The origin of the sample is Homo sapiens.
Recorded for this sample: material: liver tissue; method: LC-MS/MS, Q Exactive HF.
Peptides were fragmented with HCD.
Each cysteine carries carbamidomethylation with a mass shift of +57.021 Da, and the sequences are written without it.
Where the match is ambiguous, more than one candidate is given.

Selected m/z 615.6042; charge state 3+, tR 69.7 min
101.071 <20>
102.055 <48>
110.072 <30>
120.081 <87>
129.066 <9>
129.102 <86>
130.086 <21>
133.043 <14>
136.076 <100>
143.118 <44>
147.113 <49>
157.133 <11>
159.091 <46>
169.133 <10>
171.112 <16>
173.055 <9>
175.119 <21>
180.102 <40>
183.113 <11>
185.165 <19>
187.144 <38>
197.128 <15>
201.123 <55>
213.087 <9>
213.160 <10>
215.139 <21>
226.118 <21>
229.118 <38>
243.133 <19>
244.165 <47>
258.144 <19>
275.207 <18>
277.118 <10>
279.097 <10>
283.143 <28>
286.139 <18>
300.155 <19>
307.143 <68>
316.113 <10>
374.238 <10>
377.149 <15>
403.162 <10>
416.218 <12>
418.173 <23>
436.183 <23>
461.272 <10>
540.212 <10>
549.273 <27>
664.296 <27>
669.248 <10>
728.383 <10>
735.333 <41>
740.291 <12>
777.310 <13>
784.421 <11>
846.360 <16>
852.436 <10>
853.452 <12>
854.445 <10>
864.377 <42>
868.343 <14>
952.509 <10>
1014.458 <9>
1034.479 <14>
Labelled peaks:
147.11 → y1
307.14 → y2
436.18 → y3
549.27 → y4
664.30 → y5
735.33 → y6
864.38 → y7
1034.48 → y9
540.21 → b5
669.25 → b6
740.29 → b7
868.34 → b9
129.10 → y1-H2O
130.09 → y1-NH3
418.17 → y3-H2O
846.36 → y7-H2O
283.14 → a2
300.16 → GLE internal
316.11 → DEA internal
403.16 → LEC internal
102.06 → imm E
120.08 → imm F
133.04 → imm C(cam)
136.08 → imm Y
Suggested sequence: YFGGDEAAGLEADLECK
ID confidence: secure
Chemical formula: C79H117N19O30S
Monoisotopic mass: 1843.7934 Da
Protein: Alanine--tRNA ligase, cytoplasmic (AARS1, P49588)
Residues: 137-153
Protein's organism: Homo sapiens
Precursor neutral mass: 1843.791 Da
Stretches of unproven order: Y1-D5